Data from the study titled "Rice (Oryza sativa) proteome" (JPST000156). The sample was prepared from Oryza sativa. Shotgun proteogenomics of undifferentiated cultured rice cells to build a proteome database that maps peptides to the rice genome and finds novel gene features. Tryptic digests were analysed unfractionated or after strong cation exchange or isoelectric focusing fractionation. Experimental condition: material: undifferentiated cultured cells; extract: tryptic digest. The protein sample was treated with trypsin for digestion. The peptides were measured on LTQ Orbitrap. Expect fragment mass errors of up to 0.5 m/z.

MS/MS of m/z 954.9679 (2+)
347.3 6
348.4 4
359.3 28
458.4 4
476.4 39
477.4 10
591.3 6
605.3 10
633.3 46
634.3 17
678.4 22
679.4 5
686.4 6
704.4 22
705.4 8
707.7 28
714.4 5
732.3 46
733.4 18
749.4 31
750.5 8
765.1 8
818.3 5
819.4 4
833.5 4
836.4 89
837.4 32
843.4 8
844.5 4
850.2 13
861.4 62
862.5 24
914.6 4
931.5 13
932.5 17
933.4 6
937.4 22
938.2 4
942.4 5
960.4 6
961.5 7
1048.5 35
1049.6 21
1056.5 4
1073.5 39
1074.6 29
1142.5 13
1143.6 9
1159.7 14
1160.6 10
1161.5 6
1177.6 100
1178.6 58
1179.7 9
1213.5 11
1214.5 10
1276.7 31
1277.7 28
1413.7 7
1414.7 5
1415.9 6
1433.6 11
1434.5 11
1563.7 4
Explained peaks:
347.3 y3
476.4 y4
591.3 y5
678.4 y6
749.4 y7
836.4 y8
1048.5 y10
1177.6 y11
1276.7 y12
1413.7 y13
765.1 y14²⁺
850.2 y16²⁺
633.3 b6
732.3 b7
861.4 b8
960.4 b9
1073.5 b10
1433.6 b14
458.4 y4-H2O
818.3 y8-H2O
931.5 y9-H2O
714.4 b7-H2O
843.4 b8-H2O
942.4 b9-H2O
1056.5 b10-NH3
605.3 a6
704.4 a7
833.5 a8
932.5 y9-NH3 or a9
477.4 y4 M+1
634.3 b6 M+1
679.4 y6 M+1
733.4 b7 M+1
750.5 y7 M+1
837.4 y8 M+1
862.5 b8 M+1
1049.6 y10 M+1
1074.6 b10 M+1
1178.6 y11 M+1
1277.7 y12 M+1
1414.7 y13 M+1
1434.5 b14 M+1
Peptide: [Gln->pyro-Glu]-QVGLDHVEVLSASDEATR
Probability correct: 99%
PTMs: cyclisation to pyroglutamate on the N-terminus
Intensity explained: 81%
Cleavages seen: 13 of 17
Organism: Oryza sativa
Observed mass: 1907.921 Da
Order not fixed by the main ion series: Q1-V2, G3-L4, A16-R18